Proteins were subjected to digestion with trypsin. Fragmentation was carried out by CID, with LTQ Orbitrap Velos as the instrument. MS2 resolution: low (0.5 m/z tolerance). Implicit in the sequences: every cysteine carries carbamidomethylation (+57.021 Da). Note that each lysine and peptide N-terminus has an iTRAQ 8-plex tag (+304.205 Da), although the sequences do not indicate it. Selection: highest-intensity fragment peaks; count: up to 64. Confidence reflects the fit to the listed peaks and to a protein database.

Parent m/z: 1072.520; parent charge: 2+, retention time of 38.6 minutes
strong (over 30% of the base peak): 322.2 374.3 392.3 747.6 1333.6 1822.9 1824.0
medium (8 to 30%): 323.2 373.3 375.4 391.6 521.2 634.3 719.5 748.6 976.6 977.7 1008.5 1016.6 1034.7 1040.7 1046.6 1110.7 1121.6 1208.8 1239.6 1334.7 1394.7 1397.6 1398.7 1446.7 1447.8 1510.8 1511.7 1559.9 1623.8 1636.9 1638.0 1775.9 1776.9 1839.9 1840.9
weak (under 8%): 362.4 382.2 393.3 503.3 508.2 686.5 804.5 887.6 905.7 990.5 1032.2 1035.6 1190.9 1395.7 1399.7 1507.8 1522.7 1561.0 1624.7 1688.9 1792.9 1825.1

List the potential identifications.
SELLGTESSGELEADM[Oxidation]R, secure, 99%

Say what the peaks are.
322.2 -> y2; 508.2 -> y4; 1110.7 -> y10; 1239.6 -> y11; 1397.6 -> y13; 1510.8 -> y14; 1623.8 -> y15; 392.3 -> b1; 521.2 -> b2; 634.3 -> b3; 747.6 -> b4; 804.5 -> b5; 905.7 -> b6; 1034.7 -> b7; 1121.6 -> b8; 1208.8 -> b9; 1394.7 -> b11; 1507.8 -> b12; 1636.9 -> b13; 1822.9 -> b15; 503.3 -> b2-H2O; 887.6 -> b6-H2O; 1016.6 -> b7-H2O; 1190.9 -> b9-H2O; 719.5 -> a4; 393.3 -> b1 iso1; 748.6 -> b4 iso1; 1035.6 -> b7 iso1; 1395.7 -> b11 iso1; 1398.7 -> y13 iso1; 1511.7 -> y14 iso1; 1624.7 -> y15 iso1; 1638.0 -> b13 iso1; 1824.0 -> b15 iso1

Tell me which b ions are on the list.
b1, b2, b3, b4, b5, b6, b7, b8, b9, b11, b12, b13 and b15.

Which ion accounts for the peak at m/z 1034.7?
The peak at m/z 1034.7 is assigned to b7, which represents the first 7 residues (SELLGTE), charge 1+.

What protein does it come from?
Vesicle transport protein USE1 (Use1, A0A8I6A1D9, Rattus norvegicus), residues 143 to 159 (other genes whose proteins hold it: 1).

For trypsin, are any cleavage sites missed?
Missed sites: 0.